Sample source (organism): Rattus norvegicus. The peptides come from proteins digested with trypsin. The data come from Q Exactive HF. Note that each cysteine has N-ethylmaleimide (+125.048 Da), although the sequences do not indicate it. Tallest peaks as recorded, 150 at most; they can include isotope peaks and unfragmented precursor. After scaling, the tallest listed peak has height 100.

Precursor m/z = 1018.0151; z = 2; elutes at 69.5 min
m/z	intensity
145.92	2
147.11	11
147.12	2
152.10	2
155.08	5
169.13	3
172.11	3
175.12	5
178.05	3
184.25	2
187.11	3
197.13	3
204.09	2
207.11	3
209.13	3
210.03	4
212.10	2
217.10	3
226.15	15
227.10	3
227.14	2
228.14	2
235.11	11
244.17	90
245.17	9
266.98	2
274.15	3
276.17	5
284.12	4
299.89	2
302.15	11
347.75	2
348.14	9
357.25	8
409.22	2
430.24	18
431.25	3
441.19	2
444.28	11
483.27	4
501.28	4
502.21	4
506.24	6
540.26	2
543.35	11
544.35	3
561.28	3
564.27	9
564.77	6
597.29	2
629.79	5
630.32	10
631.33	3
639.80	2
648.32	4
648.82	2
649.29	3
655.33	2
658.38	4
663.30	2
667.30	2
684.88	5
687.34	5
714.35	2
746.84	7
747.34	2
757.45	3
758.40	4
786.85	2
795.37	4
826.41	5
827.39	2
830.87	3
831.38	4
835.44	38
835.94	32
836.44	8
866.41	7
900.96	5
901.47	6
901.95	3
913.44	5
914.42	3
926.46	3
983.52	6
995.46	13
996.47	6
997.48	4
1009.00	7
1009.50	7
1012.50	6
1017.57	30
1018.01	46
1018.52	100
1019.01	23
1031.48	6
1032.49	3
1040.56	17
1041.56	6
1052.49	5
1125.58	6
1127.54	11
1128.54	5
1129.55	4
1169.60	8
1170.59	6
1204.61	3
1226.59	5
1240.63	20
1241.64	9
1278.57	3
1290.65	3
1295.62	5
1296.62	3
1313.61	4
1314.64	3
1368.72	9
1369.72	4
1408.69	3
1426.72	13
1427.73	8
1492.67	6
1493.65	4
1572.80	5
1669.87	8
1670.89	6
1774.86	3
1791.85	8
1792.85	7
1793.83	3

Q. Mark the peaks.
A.
- prec^2+ 13C, 1018.52
- y2, 244.17
- prec^2+, 1018.01
- y16^2+, 835.44
- y16^2+ 13C, 835.94
- y12, 1240.63
- PGFK internal, 430.24
- y10, 1040.56
- y2-18, 226.15
- b9, 995.46
- y4, 444.28
- PGF internal, 302.15
- y1, 147.11
- y5, 543.35
- b2, 235.11
- PGFKAE internal, 630.32
- b3-18, 348.14
- y12 13C, 1241.64
- y13, 1368.72
- y2 13C, 245.17
- y11, 1169.60
- y16^2+ 13C2, 836.44
- b17, 1791.85
- y16, 1669.87
- y3, 357.25
- b8, 866.41
- b17 13C, 1792.85
- prec-18^2+ 13C, 1009.50
- b14^2+, 746.84
- prec-18^2+, 1009.00
- b14, 1492.67
- b9 13C, 996.47
- y11 13C, 1170.59
- y16 13C, 1670.89
- y17^2+, 900.96
- FK internal, 276.17
- b10, 1052.49
- y13^2+, 684.88
- y15, 1572.80
- PG internal, 155.08
- y9-18^2+, 483.27
- b9 13C2, 997.48
- b5-18, 502.21
- EGP internal, 284.12
- y13 13C, 1369.72
- y6, 658.38
- b16-17^2+, 831.38
- y14^2+, 758.40
- PGFKA internal, 501.28
- PGFKAE internal 13C, 631.33
- b12, 1278.57
- a2, 207.11
- b2-18, 217.10
- y5 13C, 544.35
- b17-17, 1774.86
- VS internal, 187.11
- b6-18, 649.29
- PE internal, 227.10
- PGFK internal 13C, 431.25
- y7, 757.45
- PEVD internal, 441.19
- b6, 667.30
- y2-17, 227.14
- b12^2+, 639.80

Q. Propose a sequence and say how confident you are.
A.
#1 FSMPGFKAEGPEVDVSLPK - 99%

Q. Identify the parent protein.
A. AHNAK nucleoprotein (Ahnak, A0ABK0LFP9), residues 1413 to 1431; number of other genes with the same peptide: 5.